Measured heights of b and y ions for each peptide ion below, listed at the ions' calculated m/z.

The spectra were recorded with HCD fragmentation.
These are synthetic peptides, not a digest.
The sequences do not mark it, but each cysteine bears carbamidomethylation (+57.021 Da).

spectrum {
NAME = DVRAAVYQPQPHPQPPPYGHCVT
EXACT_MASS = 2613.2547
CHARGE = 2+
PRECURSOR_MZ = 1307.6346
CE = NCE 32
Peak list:
110.071 (Intensität 5) "H immonium"
371.204 (Intensität 5) "b(3)+"
379.165 (Intensität 4) "y(3)+"
442.241 (Intensität 2) "b(4)+"
513.278 (Intensität 3) "b(5)+"
516.224 (Intensität 9) "y(4)+"
573.245 (Intensität 7) "y(5)+"
612.346 (Intensität 8) "b(6)+"
681.849 (Intensität 9) "b(12)++"
736.308 (Intensität 2) "y(6)+"
775.410 (Intensität 9) "b(7)+"
794.405 (Intensität 15) "b(14)++"
833.361 (Intensität 24) "y(7)+"
842.931 (Intensität 2) "b(15)++"
891.458 (Intensität 4) "b(16)++"
903.468 (Intensität 23) "b(8)+"
930.414 (Intensität 61) "y(8)+"
1021.516 (Intensität 2) "b(18)++"
1027.467 (Intensität 100) "y(9)+"
1050.026 (Intensität 3) "b(19)++"
1118.556 (Intensität 4) "b(20)++"
1128.580 (Intensität 17) "b(10)+"
1225.632 (Intensität 3) "b(11)+"
1250.121 (Intensität 3) "y(22)++"
1252.578 (Intensität 6) "y(11)+"
}

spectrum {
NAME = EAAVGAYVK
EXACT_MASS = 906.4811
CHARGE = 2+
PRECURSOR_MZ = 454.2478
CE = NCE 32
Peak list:
147.113 (Intensität 10) "y(1)+"
201.087 (Intensität 11) "b(2)+"
246.181 (Intensität 15) "y(2)+"
272.124 (Intensität 5) "b(3)+"
318.689 (Intensität 3) "y(6)++"
371.193 (Intensität 1) "b(4)+"
409.245 (Intensität 11) "y(3)+"
480.282 (Intensität 6) "y(4)+"
537.303 (Intensität 100) "y(5)+"
636.372 (Intensität 24) "y(6)+"
707.409 (Intensität 24) "y(7)+"
778.446 (Intensität 3) "y(8)+"
}

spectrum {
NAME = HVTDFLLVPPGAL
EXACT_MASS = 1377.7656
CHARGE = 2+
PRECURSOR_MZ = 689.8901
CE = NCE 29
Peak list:
132.102 (Intensität 2) "y(1)+"
203.139 (Intensität 2) "y(2)+"
237.135 (Intensität 2) "b(2)+"
260.160 (Intensität 1) "y(3)+"
338.182 (Intensität 1) "b(3)+"
357.213 (Intensität 9) "y(4)+"
413.727 (Intensität 1) "b(7)++"
453.209 (Intensität 1) "b(4)+"
454.266 (Intensität 100) "y(5)+"
553.334 (Intensität 2) "y(6)+"
600.278 (Intensität 3) "b(5)+"
624.343 (Intensität 1) "b(12)++"
713.362 (Intensität 7) "b(6)+"
826.446 (Intensität 22) "b(7)+"
925.514 (Intensität 34) "b(8)+"
1022.567 (Intensität 1) "b(9)+"
1176.641 (Intensität 1) "b(11)+"
1247.678 (Intensität 1) "b(12)+"
}

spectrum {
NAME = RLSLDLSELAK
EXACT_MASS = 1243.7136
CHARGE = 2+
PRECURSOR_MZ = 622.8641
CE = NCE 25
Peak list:
147.113 (Intensität 39) "y(1)+"
218.150 (Intensität 44) "y(2)+"
331.234 (Intensität 26) "y(3)+"
457.751 (Intensität 8) "b(8)++"
470.309 (Intensität 3) "b(4)+"
514.293 (Intensität 12) "b(9)++"
547.309 (Intensität 4) "y(5)+"
549.811 (Intensität 13) "b(10)++"
585.336 (Intensität 34) "b(5)+"
660.393 (Intensität 31) "y(6)+"
698.420 (Intensität 10) "b(6)+"
785.452 (Intensität 9) "b(7)+"
914.494 (Intensität 100) "b(8)+"
1027.578 (Intensität 60) "b(9)+"
1098.615 (Intensität 63) "b(10)+"
}

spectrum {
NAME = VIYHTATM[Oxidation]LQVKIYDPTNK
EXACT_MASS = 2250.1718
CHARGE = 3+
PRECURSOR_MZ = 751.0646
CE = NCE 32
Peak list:
147.113 (Intensität 27) "y(1)+"
213.160 (Intensität 16) "b(2)+"
261.156 (Intensität 22) "y(2)+"
459.256 (Intensität 100) "y(4)+"
574.283 (Intensität 12) "y(5)+"
614.330 (Intensität 8) "b(5)+"
733.390 (Intensität 9) "y(12)++"
737.346 (Intensität 9) "y(6)+"
786.414 (Intensität 10) "b(7)+"
850.430 (Intensität 19) "y(7)+"
896.969 (Intensität 13) "b(15)++"
933.450 (Intensität 13) "b(8)+"
938.485 (Intensität 11) "y(16)++"
978.525 (Intensität 12) "y(8)+"
1046.534 (Intensität 9) "b(9)+"
1273.661 (Intensität 11) "b(11)+"
}

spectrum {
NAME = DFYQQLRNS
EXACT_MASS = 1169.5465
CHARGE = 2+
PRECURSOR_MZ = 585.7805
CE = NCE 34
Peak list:
106.050 (Intensität 3) "y(1)+"
220.093 (Intensität 9) "y(2)+"
263.103 (Intensität 58) "b(2)+"
373.201 (Intensität 2) "y(6)++"
376.194 (Intensität 52) "y(3)+"
426.166 (Intensität 11) "b(3)+"
454.733 (Intensität 5) "y(7)++"
476.238 (Intensität 1) "b(7)++"
489.278 (Intensität 53) "y(4)+"
554.225 (Intensität 5) "b(4)+"
617.337 (Intensität 100) "y(5)+"
682.283 (Intensität 3) "b(5)+"
745.395 (Intensität 98) "y(6)+"
795.367 (Intensität 1) "b(6)+"
908.458 (Intensität 73) "y(7)+"
951.468 (Intensität 7) "b(7)+"
1065.511 (Intensität 5) "b(8)+"
}

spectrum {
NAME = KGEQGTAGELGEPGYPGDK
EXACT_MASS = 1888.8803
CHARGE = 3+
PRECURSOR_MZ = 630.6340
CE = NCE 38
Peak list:
147.113 (Intensität 8) "y(1)+"
186.124 (Intensität 2) "b(2)+"
208.611 (Intensität 1) "y(4)++"
262.140 (Intensität 6) "y(2)+"
301.151 (Intensität 2) "b(6)++"
315.166 (Intensität 2) "b(3)+"
319.161 (Intensität 10) "y(3)+"
365.180 (Intensität 1) "b(8)++"
367.179 (Intensität 26) "y(7)++"
416.214 (Intensität 100) "y(4)+"
429.701 (Intensität 1) "b(9)++"
443.225 (Intensität 3) "b(4)+"
500.246 (Intensität 3) "b(5)+"
514.754 (Intensität 1) "b(11)++"
579.275 (Intensität 8) "b(12)++"
579.277 (Intensität 8) "y(5)+"
601.294 (Intensität 6) "b(6)+"
636.299 (Intensität 15) "y(6)+"
672.331 (Intensität 7) "b(7)+"
729.353 (Intensität 12) "b(8)+"
733.352 (Intensität 51) "y(7)+"
858.395 (Intensität 43) "b(9)+"
862.394 (Intensität 2) "y(8)+"
919.416 (Intensität 7) "y(9)+"
971.479 (Intensität 4) "b(10)+"
1028.501 (Intensität 6) "b(11)+"
1157.543 (Intensität 4) "b(12)+"
}

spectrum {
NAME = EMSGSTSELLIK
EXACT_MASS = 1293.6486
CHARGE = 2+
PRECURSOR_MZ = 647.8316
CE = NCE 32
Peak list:
147.113 (Intensität 58) "y(1)+"
260.197 (Intensität 46) "y(2)+"
261.090 (Intensität 29) "b(2)+"
348.122 (Intensität 2) "b(3)+"
373.281 (Intensität 31) "y(3)+"
402.247 (Intensität 2) "y(7)++"
445.763 (Intensität 1) "y(8)++"
486.365 (Intensität 26) "y(4)+"
517.790 (Intensität 2) "y(10)++"
583.310 (Intensität 1) "y(11)++"
702.440 (Intensität 51) "y(6)+"
803.487 (Intensität 57) "y(7)+"
890.519 (Intensität 36) "y(8)+"
947.541 (Intensität 51) "y(9)+"
1034.573 (Intensität 100) "y(10)+"
1165.613 (Intensität 2) "y(11)+"
}

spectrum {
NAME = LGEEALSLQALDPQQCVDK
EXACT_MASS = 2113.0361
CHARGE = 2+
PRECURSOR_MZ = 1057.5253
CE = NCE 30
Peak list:
147.113 (Intensität 3) "y(1)+"
171.113 (Intensität 3) "b(2)+"
262.140 (Intensität 8) "y(2)+"
300.155 (Intensität 10) "b(3)+"
361.208 (Intensität 4) "y(3)+"
429.198 (Intensität 6) "b(4)+"
500.235 (Intensität 21) "b(5)+"
521.239 (Intensität 15) "y(4)+"
587.282 (Intensität 5) "y(10)++"
613.319 (Intensität 12) "b(6)+"
649.297 (Intensität 10) "y(5)+"
700.351 (Intensität 7) "b(7)+"
777.356 (Intensität 3) "y(6)+"
813.435 (Intensität 3) "b(8)+"
874.409 (Intensität 100) "y(7)+"
941.494 (Intensität 4) "b(9)+"
989.436 (Intensität 23) "y(8)+"
1012.531 (Intensität 6) "b(10)+"
1102.520 (Intensität 18) "y(9)+"
1173.557 (Intensität 25) "y(10)+"
1240.642 (Intensität 4) "b(12)+"
1301.615 (Intensität 12) "y(11)+"
1414.699 (Intensität 10) "y(12)+"
1501.732 (Intensität 21) "y(13)+"
1614.816 (Intensität 3) "y(14)+"
}

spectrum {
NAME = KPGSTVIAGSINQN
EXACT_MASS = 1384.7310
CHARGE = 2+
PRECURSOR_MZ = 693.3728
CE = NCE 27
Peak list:
133.061 (Intensität 18) "y(1)+"
226.155 (Intensität 9) "b(2)+"
261.119 (Intensität 66) "y(2)+"
283.176 (Intensität 2) "b(3)+"
370.208 (Intensität 5) "b(4)+"
375.162 (Intensität 72) "y(3)+"
377.727 (Intensität 1) "b(8)++"
406.237 (Intensität 2) "b(9)++"
449.753 (Intensität 11) "b(10)++"
488.246 (Intensität 9) "y(4)+"
506.295 (Intensität 6) "b(11)++"
563.317 (Intensität 28) "b(12)++"
570.325 (Intensität 38) "b(6)+"
575.278 (Intensität 5) "y(5)+"
627.346 (Intensität 82) "b(13)++"
632.300 (Intensität 13) "y(6)+"
683.409 (Intensität 78) "b(7)+"
703.337 (Intensität 24) "y(7)+"
754.446 (Intensität 54) "b(8)+"
811.467 (Intensität 22) "b(9)+"
816.421 (Intensität 8) "y(8)+"
898.499 (Intensität 61) "b(10)+"
915.489 (Intensität 1) "y(9)+"
1011.583 (Intensität 100) "b(11)+"
1125.626 (Intensität 62) "b(12)+"
1253.685 (Intensität 6) "b(13)+"
}

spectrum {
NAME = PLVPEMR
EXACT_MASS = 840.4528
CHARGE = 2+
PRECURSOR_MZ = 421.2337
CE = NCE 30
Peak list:
175.119 (Intensität 7) "y(1)+"
211.144 (Intensität 79) "b(2)+"
266.631 (Intensität 5) "y(4)++"
306.159 (Intensität 32) "y(2)+"
310.213 (Intensität 8) "b(3)+"
435.202 (Intensität 2) "y(3)+"
532.255 (Intensität 100) "y(4)+"
631.323 (Intensität 53) "y(5)+"
744.407 (Intensität 31) "y(6)+"
}